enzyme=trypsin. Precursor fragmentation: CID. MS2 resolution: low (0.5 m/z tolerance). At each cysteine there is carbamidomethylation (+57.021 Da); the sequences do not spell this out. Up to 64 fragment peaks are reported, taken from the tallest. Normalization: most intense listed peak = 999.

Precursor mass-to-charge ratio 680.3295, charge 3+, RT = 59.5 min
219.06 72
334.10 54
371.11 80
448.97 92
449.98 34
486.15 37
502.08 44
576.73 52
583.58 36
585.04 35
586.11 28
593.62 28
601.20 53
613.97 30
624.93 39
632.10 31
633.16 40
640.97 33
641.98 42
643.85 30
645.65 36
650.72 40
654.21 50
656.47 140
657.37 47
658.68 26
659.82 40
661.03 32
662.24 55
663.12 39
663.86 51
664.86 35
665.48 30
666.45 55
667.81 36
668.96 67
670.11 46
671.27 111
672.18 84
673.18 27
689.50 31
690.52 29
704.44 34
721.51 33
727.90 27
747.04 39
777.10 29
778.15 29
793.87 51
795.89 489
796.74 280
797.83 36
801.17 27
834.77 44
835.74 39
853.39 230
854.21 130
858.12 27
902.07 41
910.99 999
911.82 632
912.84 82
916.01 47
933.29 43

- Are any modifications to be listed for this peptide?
  Modifications to report: none.

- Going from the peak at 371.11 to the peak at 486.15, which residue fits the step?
  Gap 115.04: aspartate (D), residue mass 115.03.

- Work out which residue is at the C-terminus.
  That is arginine (R).

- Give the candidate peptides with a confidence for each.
  AFDDPDIIHVDDTVDPVR [confident, 99%]

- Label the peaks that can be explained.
  b2+ = 219.06; b3+ = 334.10; y3+ = 371.11; b4+ = 448.97; b4+ isotope = 449.98; y4+ = 486.15; y14++ = 795.89; y7+ = 801.17; y15++ = 853.39; y16++ = 910.99

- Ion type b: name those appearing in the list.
  b2, b3 and b4.